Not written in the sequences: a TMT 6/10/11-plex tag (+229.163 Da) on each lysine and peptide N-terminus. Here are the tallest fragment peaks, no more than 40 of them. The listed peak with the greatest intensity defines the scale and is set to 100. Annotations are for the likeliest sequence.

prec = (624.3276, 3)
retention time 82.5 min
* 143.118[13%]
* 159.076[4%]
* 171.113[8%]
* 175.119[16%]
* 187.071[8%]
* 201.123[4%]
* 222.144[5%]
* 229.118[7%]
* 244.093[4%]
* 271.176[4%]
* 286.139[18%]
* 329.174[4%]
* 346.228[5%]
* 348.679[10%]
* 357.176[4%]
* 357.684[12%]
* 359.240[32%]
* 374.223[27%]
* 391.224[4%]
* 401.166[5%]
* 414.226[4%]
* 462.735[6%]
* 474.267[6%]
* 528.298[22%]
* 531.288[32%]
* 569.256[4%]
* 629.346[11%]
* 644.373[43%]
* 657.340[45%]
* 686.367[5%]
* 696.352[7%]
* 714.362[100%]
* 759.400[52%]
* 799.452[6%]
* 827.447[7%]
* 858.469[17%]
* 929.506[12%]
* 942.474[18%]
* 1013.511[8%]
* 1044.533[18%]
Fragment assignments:
y1 +R	175.119
y3 +AL	359.240
y4 +D	474.267
y5 +G	531.288
y6 +L	644.373
y7 +D	759.400
y8 +V	858.469
y9 +A	929.506
y10 +D	1044.533
b2 +GS	374.223
b4 +PG	528.298
b5 +E	657.340
b6 +G	714.362
b7 +I	827.447
b8 +D	942.474
b9 +A	1013.511
y2-NH3	271.176
b6-H2O	696.352
a2	346.228
a5	629.346
a6	686.367
a7	799.452
int GI-CO	143.118
int GE-CO	159.076
int GI	171.113
int GE	187.071
int ID-CO	201.123
int ID	229.118
int GEG	244.093
int GID	286.139
int GEGI	357.176
int DAVD	401.166
int PGEGID	569.256
Proposed sequence: GSPGEGIDAVDLGDALR 99%
Formula: C76[13C]4H132N21[15N]O29
Calculated monoisotopic mass: 1869.9635 Da
Mass error: -1.4 ppm
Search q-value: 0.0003
Neutral mass: 1869.961 Da

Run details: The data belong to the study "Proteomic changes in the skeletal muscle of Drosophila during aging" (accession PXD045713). The sample was sourced from Drosophila melanogaster. Experimental condition: run type: fraction series; strain: w1118; material: thorax (skeletal muscle), male; mixed conditions: age 1 week and 8 weeks; fraction: 4. The digest was prepared with trypsin. Data were collected with HCD fragmentation on Orbitrap Fusion.